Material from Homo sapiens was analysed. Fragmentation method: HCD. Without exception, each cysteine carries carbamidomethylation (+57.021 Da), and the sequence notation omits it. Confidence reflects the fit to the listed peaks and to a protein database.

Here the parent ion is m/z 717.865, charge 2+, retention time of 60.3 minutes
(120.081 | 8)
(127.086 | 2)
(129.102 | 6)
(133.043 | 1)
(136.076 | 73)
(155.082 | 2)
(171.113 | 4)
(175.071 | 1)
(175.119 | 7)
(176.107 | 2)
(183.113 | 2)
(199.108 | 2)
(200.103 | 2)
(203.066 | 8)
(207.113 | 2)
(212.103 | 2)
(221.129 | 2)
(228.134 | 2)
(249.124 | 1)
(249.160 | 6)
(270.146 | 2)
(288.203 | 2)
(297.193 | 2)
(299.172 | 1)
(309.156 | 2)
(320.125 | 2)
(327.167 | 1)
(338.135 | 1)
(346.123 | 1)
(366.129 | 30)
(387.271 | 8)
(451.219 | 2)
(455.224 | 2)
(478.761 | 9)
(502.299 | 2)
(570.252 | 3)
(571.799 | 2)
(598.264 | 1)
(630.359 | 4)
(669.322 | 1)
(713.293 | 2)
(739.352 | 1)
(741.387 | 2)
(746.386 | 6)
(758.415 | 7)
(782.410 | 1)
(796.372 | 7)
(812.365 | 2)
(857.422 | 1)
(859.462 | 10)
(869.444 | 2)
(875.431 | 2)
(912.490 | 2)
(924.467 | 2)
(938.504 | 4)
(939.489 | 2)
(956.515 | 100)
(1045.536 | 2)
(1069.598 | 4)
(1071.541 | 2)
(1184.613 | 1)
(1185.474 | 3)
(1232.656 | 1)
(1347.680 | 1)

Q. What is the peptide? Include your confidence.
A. SN(deam)YIPTQQDVLR
ID confidence: 99%
Alternative assignments: -

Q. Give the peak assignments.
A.
175.12 y(1)
288.20 y(2)
387.27 y(3)
502.30 y(4)
630.36 y(5)
758.42 y(6)
859.46 y(7)
956.52 y(8)
478.76 y(8)(2+)
1069.60 y(9)
1232.66 y(10)
1347.68 y(11)
203.07 b(2)
366.13 b(3)
741.39 y(6)-NH3
938.50 y(8)-H2O
939.49 y(8)-NH3
175.07 a(2)
338.14 a(3)
171.11 internal-PT-CO
199.11 internal-PT
309.16 internal-PTQ-H2O
327.17 internal-PTQ
455.22 internal-PTQQ
570.25 internal-PTQQD
669.32 internal-PTQQDV
136.08 imm. Y

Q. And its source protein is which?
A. Guanine nucleotide-binding protein G(i) subunit alpha-3 (GNAI3, P08754), residues 165 to 176.

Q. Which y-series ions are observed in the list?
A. y1, y2, y3, y4, y5, y6, y7, y8, y9, y10 and y11.